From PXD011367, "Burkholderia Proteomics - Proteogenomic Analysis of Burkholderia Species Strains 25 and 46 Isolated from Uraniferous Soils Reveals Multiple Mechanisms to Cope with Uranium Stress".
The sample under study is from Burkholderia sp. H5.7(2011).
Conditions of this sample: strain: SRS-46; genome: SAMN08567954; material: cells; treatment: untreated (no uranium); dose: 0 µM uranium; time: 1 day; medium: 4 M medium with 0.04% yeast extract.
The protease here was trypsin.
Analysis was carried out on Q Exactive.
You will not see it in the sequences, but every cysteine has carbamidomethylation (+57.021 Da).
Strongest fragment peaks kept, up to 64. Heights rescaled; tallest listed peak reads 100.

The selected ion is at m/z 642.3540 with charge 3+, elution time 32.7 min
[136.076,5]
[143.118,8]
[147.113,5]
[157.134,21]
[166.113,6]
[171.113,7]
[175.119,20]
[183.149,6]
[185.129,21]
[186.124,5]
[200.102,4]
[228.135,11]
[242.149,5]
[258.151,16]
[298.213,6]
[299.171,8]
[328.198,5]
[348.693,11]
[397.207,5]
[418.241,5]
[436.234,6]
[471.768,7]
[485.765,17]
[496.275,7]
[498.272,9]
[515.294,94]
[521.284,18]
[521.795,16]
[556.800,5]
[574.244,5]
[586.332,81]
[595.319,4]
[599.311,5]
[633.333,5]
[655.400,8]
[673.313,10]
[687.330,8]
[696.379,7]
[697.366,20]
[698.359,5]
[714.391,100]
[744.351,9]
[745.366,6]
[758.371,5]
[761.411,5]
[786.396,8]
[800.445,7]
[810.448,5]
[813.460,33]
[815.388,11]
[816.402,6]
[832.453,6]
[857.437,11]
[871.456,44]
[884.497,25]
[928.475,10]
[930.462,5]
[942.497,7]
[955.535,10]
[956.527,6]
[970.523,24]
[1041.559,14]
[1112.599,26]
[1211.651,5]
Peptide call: ALIGKSEGDVAAVQAPSGVR
Confidence in the match: near certain, 99%
Modified residues: none
Calculated monoisotopic mass: 1924.0378 Da
Matched intensity: 75%
Backbone bonds with an ion: 11 of 19
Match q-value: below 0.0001
Measured neutral mass: 1924.040 Da
Stretches of unproven order: A1-L2, G4-D9, S17-V19
Annotation: 143.118 int(IG-CO), 157.134 a2, 171.113 int(IG), 175.119 y1, 185.129 b2, 186.124 int(GK), 200.102 int(QA), 228.135 int(VQ), 242.149 int(VAA), 258.151 y5 2+, 298.213 b3, 299.171 int(AVQ), 348.693 y7-H2O 2+, 418.241 y4, 436.234 b9 2+, 485.765 b10 2+, 498.272 y5-NH3, 515.294 y5, 521.284 b11 2+, 556.800 b12 2+, 586.332 y6, 696.379 y7-H2O, 697.366 y7-NH3, 714.391 y7, 813.460 y8, 871.456 b9, 884.497 y9, 955.535 y10, 970.523 b10, 1041.559 b11, 1112.599 b12